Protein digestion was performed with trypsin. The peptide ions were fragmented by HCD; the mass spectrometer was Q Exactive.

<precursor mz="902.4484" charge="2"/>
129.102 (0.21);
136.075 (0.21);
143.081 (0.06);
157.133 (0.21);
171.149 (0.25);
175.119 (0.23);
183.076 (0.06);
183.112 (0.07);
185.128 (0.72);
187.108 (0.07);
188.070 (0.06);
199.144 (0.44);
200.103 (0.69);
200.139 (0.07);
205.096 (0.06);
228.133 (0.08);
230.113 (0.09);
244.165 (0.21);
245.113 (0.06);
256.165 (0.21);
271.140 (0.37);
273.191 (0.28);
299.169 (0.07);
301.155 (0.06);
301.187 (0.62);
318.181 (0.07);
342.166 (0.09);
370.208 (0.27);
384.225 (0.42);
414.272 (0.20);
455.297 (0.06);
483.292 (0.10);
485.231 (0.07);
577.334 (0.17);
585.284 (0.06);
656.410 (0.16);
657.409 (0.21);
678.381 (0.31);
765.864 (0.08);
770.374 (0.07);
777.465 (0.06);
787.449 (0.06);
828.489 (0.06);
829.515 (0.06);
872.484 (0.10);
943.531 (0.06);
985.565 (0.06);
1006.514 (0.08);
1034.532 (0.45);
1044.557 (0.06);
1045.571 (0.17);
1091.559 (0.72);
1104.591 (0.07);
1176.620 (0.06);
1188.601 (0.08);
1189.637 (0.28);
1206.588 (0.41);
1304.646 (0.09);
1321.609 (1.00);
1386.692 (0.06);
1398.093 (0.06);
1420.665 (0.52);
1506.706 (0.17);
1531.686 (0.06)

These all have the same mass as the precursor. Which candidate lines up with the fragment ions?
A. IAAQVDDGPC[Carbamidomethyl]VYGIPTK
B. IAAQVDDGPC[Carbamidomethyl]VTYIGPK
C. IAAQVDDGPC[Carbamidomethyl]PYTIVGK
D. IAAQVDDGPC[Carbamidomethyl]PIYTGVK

Final answer: B, IAAQVDDGPC[Carbamidomethyl]VTYIGPK. b and y ion matches: 12 for A, 15 for B, 11 for C and 11 for D.

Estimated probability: 0.99
Ion assignments:
1321.609	y12
1091.559	y10
185.128	b2
200.103	int(AQ)
301.187	y3
1420.665	y13
1034.532	y9
384.225	b4
1206.588	y11
271.140	int(AAQ)
678.381	y6
370.208	int(AAQV)
129.102	y1-H2O
136.075	imm(Y)
256.165	b3
157.133	a2
244.165	y2
414.272	y4
577.334	y5
483.292	b5
765.864	y14-H2O^2
228.133	int(QV)
770.374	b8
200.139	int(QV-CO)
299.169	int(AQV)
143.081	int(AA)
455.297	a5